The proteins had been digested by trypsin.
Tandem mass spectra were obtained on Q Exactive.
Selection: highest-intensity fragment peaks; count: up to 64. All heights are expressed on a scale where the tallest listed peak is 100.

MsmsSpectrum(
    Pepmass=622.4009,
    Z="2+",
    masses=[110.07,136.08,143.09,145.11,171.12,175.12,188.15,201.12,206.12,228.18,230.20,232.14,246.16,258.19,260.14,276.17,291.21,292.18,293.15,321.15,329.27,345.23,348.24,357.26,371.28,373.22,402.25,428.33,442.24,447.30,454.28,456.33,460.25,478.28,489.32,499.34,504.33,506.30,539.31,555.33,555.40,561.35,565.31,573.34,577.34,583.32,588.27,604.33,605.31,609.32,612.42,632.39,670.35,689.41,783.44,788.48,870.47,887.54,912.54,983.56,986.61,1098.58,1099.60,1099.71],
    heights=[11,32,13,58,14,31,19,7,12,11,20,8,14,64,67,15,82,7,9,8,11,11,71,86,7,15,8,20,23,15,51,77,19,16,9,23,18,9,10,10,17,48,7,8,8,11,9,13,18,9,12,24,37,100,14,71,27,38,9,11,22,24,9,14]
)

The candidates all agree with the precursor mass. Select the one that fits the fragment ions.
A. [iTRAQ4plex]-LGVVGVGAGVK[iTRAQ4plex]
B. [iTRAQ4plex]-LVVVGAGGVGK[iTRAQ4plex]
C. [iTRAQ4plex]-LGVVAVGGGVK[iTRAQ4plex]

The answer is B.

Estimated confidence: 99%
Ion assignments: 145.11 intact tag; 230.20 a1+; 258.19 b1+; 291.21 y1+; 329.27 a2+; 348.24 y2+; 357.26 b2+; 428.33 a3+; 447.30 y3+; 456.33 b3+; 504.33 y4+; 555.40 b4+; 561.35 y5+; 612.42 b5+; 632.39 y6+; 689.41 y7+; 788.48 y8+; 887.54 y9+; 986.61 y10+